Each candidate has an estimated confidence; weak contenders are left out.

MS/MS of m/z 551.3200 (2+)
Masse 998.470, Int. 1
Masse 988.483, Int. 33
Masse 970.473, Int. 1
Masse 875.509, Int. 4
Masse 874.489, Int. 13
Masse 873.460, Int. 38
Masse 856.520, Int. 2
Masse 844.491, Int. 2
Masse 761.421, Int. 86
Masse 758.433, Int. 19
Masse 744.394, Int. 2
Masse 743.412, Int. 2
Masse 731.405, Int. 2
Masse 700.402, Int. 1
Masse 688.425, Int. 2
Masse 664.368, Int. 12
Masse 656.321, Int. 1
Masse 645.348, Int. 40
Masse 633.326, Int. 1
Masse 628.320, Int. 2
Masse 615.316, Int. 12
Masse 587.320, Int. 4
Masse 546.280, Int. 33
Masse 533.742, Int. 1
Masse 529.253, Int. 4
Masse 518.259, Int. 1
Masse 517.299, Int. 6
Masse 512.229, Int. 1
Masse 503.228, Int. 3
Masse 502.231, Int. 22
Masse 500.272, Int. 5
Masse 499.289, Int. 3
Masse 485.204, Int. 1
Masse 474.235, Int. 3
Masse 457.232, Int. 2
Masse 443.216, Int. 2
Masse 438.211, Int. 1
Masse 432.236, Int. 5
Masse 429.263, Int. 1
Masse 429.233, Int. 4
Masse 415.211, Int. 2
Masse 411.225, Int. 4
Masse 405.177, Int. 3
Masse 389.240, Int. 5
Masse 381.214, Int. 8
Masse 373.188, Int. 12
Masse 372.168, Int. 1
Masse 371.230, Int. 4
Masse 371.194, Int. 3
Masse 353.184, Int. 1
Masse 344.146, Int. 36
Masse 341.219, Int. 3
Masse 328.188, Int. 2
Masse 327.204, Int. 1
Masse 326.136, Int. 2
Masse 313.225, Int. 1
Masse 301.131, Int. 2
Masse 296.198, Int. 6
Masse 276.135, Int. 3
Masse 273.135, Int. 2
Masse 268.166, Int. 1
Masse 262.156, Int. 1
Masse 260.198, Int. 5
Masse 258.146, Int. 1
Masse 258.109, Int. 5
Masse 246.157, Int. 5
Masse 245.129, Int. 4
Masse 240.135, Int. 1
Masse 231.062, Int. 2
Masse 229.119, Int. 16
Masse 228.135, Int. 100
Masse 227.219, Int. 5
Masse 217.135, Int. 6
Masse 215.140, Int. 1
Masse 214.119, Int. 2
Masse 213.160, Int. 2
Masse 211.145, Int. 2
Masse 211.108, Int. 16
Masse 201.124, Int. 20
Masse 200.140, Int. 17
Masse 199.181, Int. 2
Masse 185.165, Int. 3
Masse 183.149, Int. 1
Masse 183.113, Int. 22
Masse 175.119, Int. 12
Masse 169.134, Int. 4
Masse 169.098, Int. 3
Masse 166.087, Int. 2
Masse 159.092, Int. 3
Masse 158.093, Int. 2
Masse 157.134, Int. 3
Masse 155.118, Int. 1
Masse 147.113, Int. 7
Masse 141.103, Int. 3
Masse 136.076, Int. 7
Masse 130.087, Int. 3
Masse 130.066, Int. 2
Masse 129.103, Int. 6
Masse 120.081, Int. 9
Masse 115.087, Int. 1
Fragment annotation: 147.113 -> y1 | 260.198 -> y2 | 389.240 -> y3 | 517.299 -> y4 | 664.368 -> y5 | 761.421 -> y6 | 381.214 -> y6²⁺ | 228.135 -> b2 | 341.219 -> b3 | 129.103 -> y1-H2O | 130.087 -> y1-NH3 | 371.230 -> y3-H2O | 499.289 -> y4-H2O | 500.272 -> y4-NH3 | 743.412 -> y6-H2O | 744.394 -> y6-NH3 | 211.108 -> b2-NH3 | 200.140 -> a2 | 313.225 -> a3 | 353.184 -> int. QEL-H2O | 371.194 -> int. QEL | 373.188 -> int. PFQ | 405.177 -> int. FQE | 502.231 -> int. PFQE | 518.259 -> int. FQEL | 615.316 -> int. PFQEL | 120.081 -> immonium F
Proposed peptides:
- LNIPFQELK | 0.99
Mods: none
Chemical formula: C52H84N12O14
Monoisotopic mass: 1100.6230 Da
Intensity explained: 45%
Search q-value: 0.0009
From protein: GDP-Man:Man(3)GlcNAc(2)-PP-Dol alpha-1,2-mannosyltransferase (alg11, Q7ZW24)
Neutral mass: 1100.625 Da
Order not shown by the fragments: L1-N2

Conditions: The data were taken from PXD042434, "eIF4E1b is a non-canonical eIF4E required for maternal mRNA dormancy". Species of origin: Danio rerio. Digested with trypsin. Method used for fragmentation: HCD.